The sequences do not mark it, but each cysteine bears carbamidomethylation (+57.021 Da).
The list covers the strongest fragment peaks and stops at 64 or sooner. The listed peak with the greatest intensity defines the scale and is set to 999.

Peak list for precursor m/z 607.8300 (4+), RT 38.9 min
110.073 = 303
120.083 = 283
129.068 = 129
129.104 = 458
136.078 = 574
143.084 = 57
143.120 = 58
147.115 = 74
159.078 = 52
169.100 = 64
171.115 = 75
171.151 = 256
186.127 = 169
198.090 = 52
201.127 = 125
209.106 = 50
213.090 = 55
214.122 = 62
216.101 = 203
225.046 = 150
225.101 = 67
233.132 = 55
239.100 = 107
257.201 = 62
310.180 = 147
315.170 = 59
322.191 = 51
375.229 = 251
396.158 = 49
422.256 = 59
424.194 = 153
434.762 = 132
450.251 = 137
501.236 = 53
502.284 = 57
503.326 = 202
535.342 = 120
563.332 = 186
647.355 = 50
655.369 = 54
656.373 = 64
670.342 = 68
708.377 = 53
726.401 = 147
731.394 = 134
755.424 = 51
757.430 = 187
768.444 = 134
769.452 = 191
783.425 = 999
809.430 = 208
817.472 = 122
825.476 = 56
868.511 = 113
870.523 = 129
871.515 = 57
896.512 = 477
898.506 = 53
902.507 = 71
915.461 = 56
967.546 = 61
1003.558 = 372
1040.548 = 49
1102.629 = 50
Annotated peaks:
y3 +KLD: 375.23
y4 +K: 503.33
y8: 902.51
y9 +T: 1003.56
y9++: 502.28
y10 +V: 1102.63
y14++: 731.39
b2 +AG: 129.07
b5 +IAH: 450.25
b6 +L: 563.33
b7 +Y: 726.40
b8 +G: 783.43
b9 +I: 896.51
b10 +A: 967.55
a5: 422.26
a6: 535.34
a9: 868.51
int GI-CO: 143.12
int TG: 159.08
int GI: 171.12
int NV-CO: 186.13
int TN-H2O: 198.09
int VT: 201.13
int AH: 209.11
int NV: 214.12
int TN: 216.10
int KK: 257.20
int TNV: 315.17
int IAH: 322.19
imm. H: 110.07
imm. Y: 136.08
First choice: AGIAHLYGIAGSTNVTGDQVKKLD (prob. 99%)
Formula: C106H174N30O35
Calculated monoisotopic mass: 2427.2758 Da
Error: +6.2 ppm
Intensity explained: 59%
Cleavages seen: 12 of 23
Protein match: Fructose-1,6-bisphosphatase 1 (FBP1, P09467)

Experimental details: Sampled organism(s): Homo sapiens. The spectra were recorded with HCD fragmentation.